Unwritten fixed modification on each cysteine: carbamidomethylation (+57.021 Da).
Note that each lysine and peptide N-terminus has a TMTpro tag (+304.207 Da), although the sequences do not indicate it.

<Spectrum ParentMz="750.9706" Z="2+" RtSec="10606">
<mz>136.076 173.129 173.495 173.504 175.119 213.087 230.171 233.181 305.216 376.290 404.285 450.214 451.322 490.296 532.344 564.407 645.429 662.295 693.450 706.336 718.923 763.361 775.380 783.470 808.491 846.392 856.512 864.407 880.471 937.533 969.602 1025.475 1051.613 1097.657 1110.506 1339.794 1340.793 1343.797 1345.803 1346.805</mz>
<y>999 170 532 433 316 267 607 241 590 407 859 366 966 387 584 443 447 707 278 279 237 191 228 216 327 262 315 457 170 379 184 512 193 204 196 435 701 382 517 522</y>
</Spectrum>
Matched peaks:
136.076  imm(Y)
305.216  tag ion
376.290  a_1
404.285  b_1
451.322  y_1
532.344  b_2
564.407  y_2
645.429  b_3
693.450  y_3
808.491  b_4
856.512  y_4
937.533  b_5
969.602  y_5
1097.657  y_6
Best candidate: VQLYELK
Confidence: firm, 98%
Alternative assignments: nothing close
PTMs: only the fixed ones
Precursor error: +3.9 ppm
Matched intensity: 42%
Neutral mass: 1499.927 Da

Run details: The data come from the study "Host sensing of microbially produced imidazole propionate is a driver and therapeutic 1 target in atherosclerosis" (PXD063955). The sample was sourced from Mus musculus. Proteins were subjected to digestion with trypsin. Instrument used: Orbitrap Fusion. Fragmentation used: HCD.